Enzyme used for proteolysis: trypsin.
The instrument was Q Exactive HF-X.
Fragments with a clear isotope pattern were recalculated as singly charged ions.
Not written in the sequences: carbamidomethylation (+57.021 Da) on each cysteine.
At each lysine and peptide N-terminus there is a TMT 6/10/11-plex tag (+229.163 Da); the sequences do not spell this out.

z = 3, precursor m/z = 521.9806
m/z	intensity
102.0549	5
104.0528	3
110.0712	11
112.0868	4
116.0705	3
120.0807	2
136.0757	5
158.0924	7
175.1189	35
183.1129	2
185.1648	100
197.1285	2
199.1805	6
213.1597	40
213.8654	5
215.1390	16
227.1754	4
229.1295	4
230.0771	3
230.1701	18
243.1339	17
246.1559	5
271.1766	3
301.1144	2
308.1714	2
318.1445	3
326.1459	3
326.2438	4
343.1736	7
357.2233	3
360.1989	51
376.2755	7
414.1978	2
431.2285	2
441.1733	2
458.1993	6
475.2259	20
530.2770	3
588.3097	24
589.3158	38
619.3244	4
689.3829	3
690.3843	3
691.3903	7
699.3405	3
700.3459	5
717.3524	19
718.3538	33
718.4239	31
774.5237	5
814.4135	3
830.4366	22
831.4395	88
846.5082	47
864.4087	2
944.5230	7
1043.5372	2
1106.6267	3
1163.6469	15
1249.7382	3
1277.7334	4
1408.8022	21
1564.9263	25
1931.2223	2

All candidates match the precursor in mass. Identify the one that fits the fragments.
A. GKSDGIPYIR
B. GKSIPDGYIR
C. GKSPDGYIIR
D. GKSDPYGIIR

D.

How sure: strong, 95%
What each peak is:
imm R-NH3 112.0868
imm Y 136.0757
y1-NH3 158.0924
y1 175.1189
intact tag 230.1701
y2-NH3 271.1766
y6 718.4239
b4 846.5082
b6 1106.6267
b7 1163.6469
y9 1277.7334